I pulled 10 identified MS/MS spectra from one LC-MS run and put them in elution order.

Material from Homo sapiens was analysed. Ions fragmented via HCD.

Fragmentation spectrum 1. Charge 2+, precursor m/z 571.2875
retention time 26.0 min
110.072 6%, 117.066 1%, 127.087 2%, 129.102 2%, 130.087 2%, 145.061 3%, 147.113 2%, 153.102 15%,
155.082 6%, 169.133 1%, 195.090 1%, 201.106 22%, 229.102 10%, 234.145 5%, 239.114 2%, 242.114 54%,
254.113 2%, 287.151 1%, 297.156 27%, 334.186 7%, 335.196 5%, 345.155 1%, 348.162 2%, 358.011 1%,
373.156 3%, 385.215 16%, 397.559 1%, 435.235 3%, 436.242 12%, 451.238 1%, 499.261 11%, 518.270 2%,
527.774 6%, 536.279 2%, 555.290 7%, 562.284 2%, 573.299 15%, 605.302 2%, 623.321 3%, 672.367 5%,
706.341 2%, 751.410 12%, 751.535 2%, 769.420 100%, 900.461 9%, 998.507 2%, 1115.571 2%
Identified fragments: 147.113: y1 +K, 234.145: y2 +S, 335.196: y3 +T, 436.242: y4 +T, 573.299: y5 +H, 287.151: y5²⁺, 672.367: y6 +V, 769.420: y7 +P, 385.215: y7²⁺, 900.461: y8 +M, 499.261: y9²⁺ +P, 527.774: y10²⁺ +G, 145.061: b2 +SG, 242.114: b3 +P, 373.156: b4 +M, 706.341: b7 +PVH, 129.102: y1-H2O, 130.087: y1-NH3, 555.290: y5-H2O, 751.410: y7-H2O, 117.066: a2, 562.284: precursor-H2O²⁺, 127.087: internal GP-CO, 155.082: internal GP, 201.106: internal PM-CO, 229.102: internal PM, 239.114: internal HT, 334.186: internal PVH, 435.235: internal PVHT, 110.072: Imm-H
First choice: SGPMPVHTTSK (confident)
Modifications: none | Molecular formula: C48H80N14O16S

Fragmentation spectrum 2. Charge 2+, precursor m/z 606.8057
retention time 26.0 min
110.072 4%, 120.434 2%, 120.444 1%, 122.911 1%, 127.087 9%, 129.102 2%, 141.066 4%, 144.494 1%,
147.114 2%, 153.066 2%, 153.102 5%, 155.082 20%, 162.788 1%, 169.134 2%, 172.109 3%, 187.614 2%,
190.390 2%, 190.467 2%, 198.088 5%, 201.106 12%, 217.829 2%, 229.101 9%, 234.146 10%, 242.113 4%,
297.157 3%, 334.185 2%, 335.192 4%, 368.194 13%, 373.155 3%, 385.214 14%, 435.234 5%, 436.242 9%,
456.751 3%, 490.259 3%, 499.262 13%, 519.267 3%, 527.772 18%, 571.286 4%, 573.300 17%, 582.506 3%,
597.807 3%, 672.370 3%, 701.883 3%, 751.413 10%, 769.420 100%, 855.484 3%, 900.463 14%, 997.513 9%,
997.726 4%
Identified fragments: 147.114: y1 +K, 234.146: y2 +S, 335.192: y3 +T, 436.242: y4 +T, 573.300: y5 +H, 672.370: y6 +V, 769.420: y7 +P, 385.214: y7²⁺, 900.463: y8 +M, 997.513: y9 +P, 499.262: y9²⁺, 527.772: y10²⁺ +G, 571.286: y11²⁺ +S, 129.102: y1-H2O, 751.413: y7-H2O, 490.259: y9-H2O²⁺, 141.066: b2-H2O, 198.088: b3-H2O, 597.807: precursor-H2O²⁺, 127.087: internal GP-CO, 155.082: internal GP, 201.106: internal PM-CO, 229.101: internal PM, 242.113: internal SGP, 373.155: internal SGPM, 435.234: internal PVHT, 110.072: Imm-H
First choice: ASGPMPVHTTSK (confident)
Modifications: none | Molecular formula: C51H85N15O17S

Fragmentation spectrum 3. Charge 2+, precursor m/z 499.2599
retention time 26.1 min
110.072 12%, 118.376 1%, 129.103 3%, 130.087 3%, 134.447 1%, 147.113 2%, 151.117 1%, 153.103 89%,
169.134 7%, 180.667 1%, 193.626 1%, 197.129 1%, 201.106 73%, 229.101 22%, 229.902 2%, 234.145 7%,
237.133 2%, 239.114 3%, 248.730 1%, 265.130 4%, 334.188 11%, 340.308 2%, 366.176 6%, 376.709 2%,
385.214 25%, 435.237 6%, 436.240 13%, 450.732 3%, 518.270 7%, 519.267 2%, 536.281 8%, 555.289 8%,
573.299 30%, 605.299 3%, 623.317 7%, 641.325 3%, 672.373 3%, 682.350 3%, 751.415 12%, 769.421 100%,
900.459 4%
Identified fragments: 147.113: y1 +K, 234.145: y2 +S, 436.240: y4 +TT, 573.299: y5 +H, 672.373: y6 +V, 769.421: y7 +P, 385.214: y7²⁺, 900.459: y8 +M, 450.732: y8²⁺, 229.101: b2 +PM, 129.103: y1-H2O, 130.087: y1-NH3, 555.289: y5-H2O, 751.415: y7-H2O, 201.106: a2, 169.134: internal PV-CO, 197.129: internal PV, 237.133: internal VH, 239.114: internal HT, 334.188: internal PVH, 435.237: internal PVHT, 536.281: internal PVHTT, 623.317: internal PVHTTS, 110.072: Imm-H
First choice: PMPVHTTSK (confident)
Modifications: none | Molecular formula: C43H72N12O13S

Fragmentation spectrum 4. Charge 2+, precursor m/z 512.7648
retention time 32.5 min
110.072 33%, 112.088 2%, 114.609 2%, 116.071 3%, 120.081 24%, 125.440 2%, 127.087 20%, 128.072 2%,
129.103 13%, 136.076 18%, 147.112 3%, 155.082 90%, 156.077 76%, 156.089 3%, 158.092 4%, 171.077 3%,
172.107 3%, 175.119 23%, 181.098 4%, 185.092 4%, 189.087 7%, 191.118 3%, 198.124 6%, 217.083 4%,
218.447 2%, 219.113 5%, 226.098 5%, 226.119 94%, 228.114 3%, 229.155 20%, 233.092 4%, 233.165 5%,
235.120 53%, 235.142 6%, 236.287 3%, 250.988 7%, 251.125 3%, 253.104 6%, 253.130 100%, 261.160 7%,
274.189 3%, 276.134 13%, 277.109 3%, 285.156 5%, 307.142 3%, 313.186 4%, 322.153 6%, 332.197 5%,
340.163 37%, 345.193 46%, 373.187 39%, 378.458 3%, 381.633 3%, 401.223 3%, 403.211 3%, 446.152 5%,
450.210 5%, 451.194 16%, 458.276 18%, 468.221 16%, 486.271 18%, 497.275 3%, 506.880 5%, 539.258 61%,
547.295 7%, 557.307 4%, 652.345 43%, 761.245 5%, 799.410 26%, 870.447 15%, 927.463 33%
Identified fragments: 156.077: y1 +H, 253.130: y2 +P, 340.163: y3 +S, 468.221: y4 +Q, 539.258: y5 +A, 652.345: y6 +L, 799.410: y7 +F, 870.447: y8 +A, 927.463: y9 +G, 155.082: b2 +PG, 226.119: b3 +A, 373.187: b4 +F, 486.271: b5 +L, 557.307: b6 +A, 235.120: y2-H2O, 322.153: y3-H2O, 450.210: y4-H2O, 451.194: y4-NH3, 127.087: a2, 198.124: a3, 345.193: a4, 458.276: a5, 185.092: internal SP, 191.118: internal AF-CO, 219.113: internal AF, 233.165: internal FL-CO, 261.160: internal FL, 276.134: internal GAF, 313.186: internal LAQ, 332.197: internal AFL, 110.072: Imm-H, 120.081: Imm-F
First choice: PGAFLAQSPH (confident)
Modifications: none | Molecular formula: C47H69N13O13

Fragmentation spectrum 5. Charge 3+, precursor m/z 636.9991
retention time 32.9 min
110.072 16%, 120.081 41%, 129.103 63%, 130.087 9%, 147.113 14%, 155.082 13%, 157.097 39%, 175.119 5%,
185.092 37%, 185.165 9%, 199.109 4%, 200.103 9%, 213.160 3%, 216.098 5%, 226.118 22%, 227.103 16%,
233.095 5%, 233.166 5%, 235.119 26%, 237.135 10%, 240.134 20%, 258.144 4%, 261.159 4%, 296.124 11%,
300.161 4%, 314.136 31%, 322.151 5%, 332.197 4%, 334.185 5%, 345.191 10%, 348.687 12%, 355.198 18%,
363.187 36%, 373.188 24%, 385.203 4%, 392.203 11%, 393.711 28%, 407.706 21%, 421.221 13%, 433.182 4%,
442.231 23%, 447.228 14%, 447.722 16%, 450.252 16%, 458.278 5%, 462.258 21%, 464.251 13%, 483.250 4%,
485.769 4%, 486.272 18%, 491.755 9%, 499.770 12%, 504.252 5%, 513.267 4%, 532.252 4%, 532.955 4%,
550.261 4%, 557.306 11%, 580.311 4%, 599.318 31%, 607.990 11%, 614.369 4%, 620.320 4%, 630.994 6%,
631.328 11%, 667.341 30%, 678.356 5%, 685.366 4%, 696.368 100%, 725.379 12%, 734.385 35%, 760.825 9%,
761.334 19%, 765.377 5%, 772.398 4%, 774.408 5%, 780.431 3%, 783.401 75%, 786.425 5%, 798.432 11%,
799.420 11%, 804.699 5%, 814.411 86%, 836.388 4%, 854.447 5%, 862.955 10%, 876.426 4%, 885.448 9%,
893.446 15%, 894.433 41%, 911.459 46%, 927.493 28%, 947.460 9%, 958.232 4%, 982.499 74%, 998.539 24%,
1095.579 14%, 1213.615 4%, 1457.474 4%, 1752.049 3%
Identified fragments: 147.113: y1 +K, 363.187: y3 +SE, 462.258: y4 +V, 599.318: y5 +H, 300.161: y5²⁺, 696.368: y6 +P, 348.687: y6²⁺, 783.401: y7 +S, 392.203: y7²⁺, 911.459: y8 +Q, 982.499: y9 +A, 491.755: y9²⁺, 1095.579: y10 +L, 734.385: y14²⁺, 798.432: y15²⁺ +K, 862.955: y16²⁺ +E, 607.990: y17³⁺ +P, 185.092: b2 +SP, 314.136: b3 +E, 442.231: b4 +K, 667.341: b7 +PGA, 814.411: b8 +F, 407.706: b8²⁺, 927.493: b9 +L, 464.251: b9²⁺, 998.539: b10 +A, 499.770: b10²⁺, 1213.615: b12 +QS, 129.103: y1-H2O, 130.087: y1-NH3, 258.144: y2-H2O, 678.356: y6-H2O, 893.446: y8-H2O, 894.433: y8-NH3, 447.228: y8-H2O²⁺, 447.722: y8-NH3²⁺, 725.379: y14-H2O²⁺, 854.447: y16-NH3²⁺, 296.124: b3-H2O, 157.097: a2, 630.994: precursor-H2O³⁺, 631.328: precursor-NH3³⁺, 155.082: internal PG, 199.109: internal PE-CO, 200.103: internal AQ, 216.098: internal QS, 226.118: internal PGA, 227.103: internal PE, 233.166: internal FL-CO, 235.119: internal PH, 237.135: internal HV, 261.159: internal FL, 322.151: internal SPH, 332.197: internal AFL, 355.198: internal PEK, 373.188: internal PGAF, 421.221: internal SPHV, 486.272: internal PGAFL, 550.261: internal PHVSE, 557.306: internal PGAFLA, 580.311: internal PEKPGA, 110.072: Imm-H, 120.081: Imm-F
First choice: SPEKPGAFLAQSPHVSEK (confident)
Modifications: none | Molecular formula: C85H133N23O27

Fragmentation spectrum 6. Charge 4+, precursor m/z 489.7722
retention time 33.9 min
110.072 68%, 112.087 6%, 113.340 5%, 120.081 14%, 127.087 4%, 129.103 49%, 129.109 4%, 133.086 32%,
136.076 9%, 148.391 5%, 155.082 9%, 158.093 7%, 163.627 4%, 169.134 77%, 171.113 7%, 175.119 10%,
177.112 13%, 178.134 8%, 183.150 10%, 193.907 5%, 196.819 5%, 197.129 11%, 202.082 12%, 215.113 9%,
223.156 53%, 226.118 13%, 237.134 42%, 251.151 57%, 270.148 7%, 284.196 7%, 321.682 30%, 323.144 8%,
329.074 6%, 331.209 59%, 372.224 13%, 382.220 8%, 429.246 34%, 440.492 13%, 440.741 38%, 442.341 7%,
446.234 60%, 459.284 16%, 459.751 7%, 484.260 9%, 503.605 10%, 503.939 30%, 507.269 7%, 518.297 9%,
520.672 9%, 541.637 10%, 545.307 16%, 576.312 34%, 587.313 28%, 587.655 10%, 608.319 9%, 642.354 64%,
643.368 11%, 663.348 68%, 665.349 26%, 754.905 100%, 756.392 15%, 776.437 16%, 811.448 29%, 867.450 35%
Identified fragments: 175.119: y1 +R, 331.209: y3 +VG, 446.234: y4 +D, 545.307: y5 +V, 642.354: y6 +P, 321.682: y6²⁺, 754.905: y13²⁺, 503.605: y13³⁺, 811.448: y14²⁺ +L, 440.492: y15⁴⁺ +H, 197.129: b2 +PV, 158.093: y1-NH3, 215.113: y2-NH3, 169.134: a2, 382.220: internal PQR, 608.319: internal PQRPE, 110.072: Imm-H, 112.087: Imm-R-NH3, 440.741: y15⁴⁺ isotope, 503.939: y13³⁺ isotope
First choice: PVHLPQRPEMKPVDVGR selected as M+1 (fairly confident)
Modifications: none | Molecular formula: C86H143N27O23S | Source protein: Bromodomain-containing protein 4 (BRD4, O60885)

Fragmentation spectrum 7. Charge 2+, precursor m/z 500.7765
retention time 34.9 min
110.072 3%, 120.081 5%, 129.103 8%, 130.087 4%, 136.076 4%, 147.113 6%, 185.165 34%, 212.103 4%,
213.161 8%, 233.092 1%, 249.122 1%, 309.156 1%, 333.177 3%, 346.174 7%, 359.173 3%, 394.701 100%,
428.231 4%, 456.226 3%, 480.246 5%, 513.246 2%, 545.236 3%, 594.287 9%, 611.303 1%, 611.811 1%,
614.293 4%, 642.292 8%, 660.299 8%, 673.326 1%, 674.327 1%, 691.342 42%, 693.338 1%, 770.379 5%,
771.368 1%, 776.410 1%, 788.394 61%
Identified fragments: 147.113: y1 +K, 333.177: y3 +GE, 480.246: y4 +F, 594.287: y5 +N, 691.342: y6 +P, 346.174: y6²⁺, 788.394: y7 +P, 394.701: y7²⁺, 213.161: b2 +LV, 129.103: y1-H2O, 130.087: y1-NH3, 673.326: y6-H2O, 770.379: y7-H2O, 771.368: y7-NH3, 185.165: a2, 212.103: internal PN, 309.156: internal PPN, 359.173: internal PNF, 456.226: internal PPNF, 513.246: internal PPNFG, 545.236: internal PNFGE, 642.292: internal PPNFGE, 120.081: Imm-F
First choice: LVPPNFGEK (confident)
Modifications: none | Molecular formula: C47H73N11O13 | Source protein: Protein FAM90A1 (FAM90A1, Q86YD7)

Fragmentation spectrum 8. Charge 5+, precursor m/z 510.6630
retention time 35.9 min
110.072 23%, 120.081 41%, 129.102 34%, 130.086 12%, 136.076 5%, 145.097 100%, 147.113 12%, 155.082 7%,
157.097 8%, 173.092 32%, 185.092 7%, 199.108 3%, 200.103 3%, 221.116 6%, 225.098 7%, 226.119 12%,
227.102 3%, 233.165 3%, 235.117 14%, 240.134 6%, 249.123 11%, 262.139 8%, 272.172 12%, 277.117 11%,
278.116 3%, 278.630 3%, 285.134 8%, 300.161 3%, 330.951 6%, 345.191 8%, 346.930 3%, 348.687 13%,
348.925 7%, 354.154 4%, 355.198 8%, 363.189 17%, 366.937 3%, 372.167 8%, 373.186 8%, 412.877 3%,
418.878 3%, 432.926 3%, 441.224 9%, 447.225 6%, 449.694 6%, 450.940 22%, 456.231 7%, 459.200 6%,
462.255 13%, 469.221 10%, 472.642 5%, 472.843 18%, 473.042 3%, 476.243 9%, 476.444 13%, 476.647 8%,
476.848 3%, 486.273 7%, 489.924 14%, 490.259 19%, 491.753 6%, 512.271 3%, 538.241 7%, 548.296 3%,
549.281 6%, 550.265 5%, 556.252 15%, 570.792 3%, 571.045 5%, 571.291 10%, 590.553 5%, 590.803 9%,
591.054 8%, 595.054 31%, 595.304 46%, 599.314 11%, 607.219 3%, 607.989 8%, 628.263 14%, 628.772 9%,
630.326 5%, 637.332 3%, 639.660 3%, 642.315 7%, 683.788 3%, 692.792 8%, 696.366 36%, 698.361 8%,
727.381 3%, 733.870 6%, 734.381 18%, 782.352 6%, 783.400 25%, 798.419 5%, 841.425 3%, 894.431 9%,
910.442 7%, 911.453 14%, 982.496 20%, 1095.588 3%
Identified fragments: 147.113: y1 +K, 363.189: y3 +SE, 462.255: y4 +V, 599.314: y5 +H, 300.161: y5²⁺, 696.366: y6 +P, 348.687: y6²⁺, 783.400: y7 +S, 911.453: y8 +Q, 456.231: y8²⁺, 982.496: y9 +A, 491.753: y9²⁺, 1095.588: y10 +L, 548.296: y10²⁺, 734.381: y14²⁺, 489.924: y14³⁺, 798.419: y15²⁺ +K, 607.989: y17³⁺ +PE, 476.243: y22⁵⁺, 173.092: b2 +TA, 412.877: b12³⁺, 129.102: y1-H2O, 130.086: y1-NH3, 894.431: y8-NH3, 447.225: y8-H2O²⁺, 155.082: b2-H2O, 145.097: a2, 157.097: internal PS-CO, 185.092: internal PS, 199.108: internal PE-CO, 200.103: internal AQ, 225.098: internal HS, 226.119: internal PGA, 227.102: internal PE, 235.117: internal PH, 285.134: internal FH, 354.154: internal SFH-H2O, 355.198: internal PEK, 372.167: internal SFH, 373.186: internal PGAF, 459.200: internal SFHS, 469.221: internal PSFH, 486.273: internal PGAFL, 550.265: internal PHVSE, 556.252: internal PSFHS, 110.072: Imm-H, 120.081: Imm-F, 476.444: y22⁵⁺ isotope, 476.647: y22⁵⁺ 2nd isotope, 476.848: y22⁵⁺ 3rd isotope, 490.259: y14³⁺ isotope
First choice: TAPSFHSPEKPGAFLAQSPHVSEK (confident)
Modifications: none | Molecular formula: C115H173N31O35 | Source protein: Protein FAM90A1 (FAM90A1, Q86YD7)

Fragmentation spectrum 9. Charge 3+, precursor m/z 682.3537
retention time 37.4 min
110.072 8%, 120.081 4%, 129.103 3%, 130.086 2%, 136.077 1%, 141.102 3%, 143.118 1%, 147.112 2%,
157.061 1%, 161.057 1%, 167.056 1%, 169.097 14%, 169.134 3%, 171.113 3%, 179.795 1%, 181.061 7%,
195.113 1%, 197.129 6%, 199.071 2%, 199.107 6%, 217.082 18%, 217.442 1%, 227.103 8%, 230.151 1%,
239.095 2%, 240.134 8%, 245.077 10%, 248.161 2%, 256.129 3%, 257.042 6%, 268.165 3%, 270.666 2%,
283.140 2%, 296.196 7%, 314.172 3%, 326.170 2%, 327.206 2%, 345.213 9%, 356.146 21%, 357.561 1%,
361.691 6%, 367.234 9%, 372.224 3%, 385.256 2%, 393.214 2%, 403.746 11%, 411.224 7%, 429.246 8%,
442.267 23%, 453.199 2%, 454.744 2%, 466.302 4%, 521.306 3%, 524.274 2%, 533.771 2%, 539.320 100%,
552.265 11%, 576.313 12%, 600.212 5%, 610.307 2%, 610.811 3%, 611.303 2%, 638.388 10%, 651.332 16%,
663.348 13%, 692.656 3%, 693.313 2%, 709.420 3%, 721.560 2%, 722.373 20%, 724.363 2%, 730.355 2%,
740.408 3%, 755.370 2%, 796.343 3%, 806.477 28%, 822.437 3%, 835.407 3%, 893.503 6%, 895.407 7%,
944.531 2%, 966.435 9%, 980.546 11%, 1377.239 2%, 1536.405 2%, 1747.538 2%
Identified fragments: 147.112: y1 +K, 248.161: y2 +T, 345.213: y3 +P, 442.267: y4 +P, 539.320: y5 +P, 638.388: y6 +V, 709.420: y7 +A, 806.477: y8 +P, 403.746: y8²⁺, 893.503: y9 +S, 980.546: y10 +S, 245.077: b2 +DE, 600.212: b5 +PEE, 796.343: b7 +PV, 895.407: b8 +V, 966.435: b9 +A, 129.103: y1-H2O, 130.086: y1-NH3, 230.151: y2-H2O, 327.206: y3-H2O, 521.306: y5-H2O, 217.082: a2, 141.102: internal PA-CO, 143.118: internal VA-CO, 169.097: internal PA, 169.134: internal PV-CO, 171.113: internal VA, 195.113: internal PP, 197.129: internal PV, 199.107: internal PT, 227.103: internal EP, 256.129: internal SPA, 268.165: internal PAV, 296.196: internal PVV, 326.170: internal EPV, 356.146: internal EPE, 367.234: internal PVVA, 393.214: internal PPPT, 453.199: internal PEEP, 466.302: internal PVVAV, 552.265: internal PEEPV, 651.332: internal PEEPVV
First choice: DEPEEPVVAVSSPAVPPPTK (confident)
Modifications: none | Molecular formula: C91H145N21O32 | Source protein: Bromodomain-containing protein 4 (BRD4, O60885)

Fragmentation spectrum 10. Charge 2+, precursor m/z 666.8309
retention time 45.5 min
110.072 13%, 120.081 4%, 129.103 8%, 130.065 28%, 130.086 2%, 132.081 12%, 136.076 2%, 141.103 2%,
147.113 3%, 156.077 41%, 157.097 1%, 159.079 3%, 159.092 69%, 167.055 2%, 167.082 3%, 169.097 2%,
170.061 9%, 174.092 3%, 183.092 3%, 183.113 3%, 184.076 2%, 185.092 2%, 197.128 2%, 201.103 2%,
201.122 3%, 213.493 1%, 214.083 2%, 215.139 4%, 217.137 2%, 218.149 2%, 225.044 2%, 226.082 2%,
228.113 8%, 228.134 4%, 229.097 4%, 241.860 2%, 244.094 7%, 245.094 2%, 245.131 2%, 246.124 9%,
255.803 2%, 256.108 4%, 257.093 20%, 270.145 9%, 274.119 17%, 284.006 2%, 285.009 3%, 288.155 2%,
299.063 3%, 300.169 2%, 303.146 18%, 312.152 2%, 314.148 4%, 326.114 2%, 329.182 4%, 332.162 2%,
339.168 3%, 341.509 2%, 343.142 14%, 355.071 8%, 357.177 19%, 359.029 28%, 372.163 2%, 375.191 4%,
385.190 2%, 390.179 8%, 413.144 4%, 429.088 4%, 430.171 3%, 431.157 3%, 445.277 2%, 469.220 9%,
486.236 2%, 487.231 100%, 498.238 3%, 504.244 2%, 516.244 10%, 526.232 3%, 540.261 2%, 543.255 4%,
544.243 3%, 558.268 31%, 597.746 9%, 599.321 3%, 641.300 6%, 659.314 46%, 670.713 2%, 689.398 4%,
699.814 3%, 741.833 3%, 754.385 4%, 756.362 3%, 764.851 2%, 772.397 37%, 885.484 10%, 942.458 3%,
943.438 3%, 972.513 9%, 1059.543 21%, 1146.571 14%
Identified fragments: 156.077: y1 +H, 303.146: y2 +F, 390.179: y3 +S, 487.231: y4 +P, 558.268: y5 +A, 659.314: y6 +T, 772.397: y7 +L, 885.484: y8 +L, 972.513: y9 +S, 1059.543: y10 +S, 1146.571: y11 +S, 274.119: b2 +WS, 372.163: y3-H2O, 469.220: y4-H2O, 540.261: y5-H2O, 641.300: y6-H2O, 754.385: y7-H2O, 256.108: b2-H2O, 343.142: b3-H2O, 430.171: b4-H2O, 543.255: b5-H2O, 246.124: a2, 141.103: internal AP-CO, 157.097: internal PS-CO, 167.082: internal PS-H2O, 169.097: internal AP, 183.113: internal SL-H2O, 185.092: internal PS, 197.128: internal LT-H2O, 201.122: internal SL, 215.139: internal LT, 270.145: internal TAP, 288.155: internal SSL, 314.148: internal PSF-H2O, 332.162: internal PSF, 357.177: internal TAPS, 375.191: internal SSSL, 110.072: Imm-H, 120.081: Imm-F, 159.092: Imm-W
First choice: WSSSLLTAPSFH (confident)
Modifications: none | Molecular formula: C62H89N15O18 | Source protein: Protein FAM90A1 (FAM90A1, Q86YD7)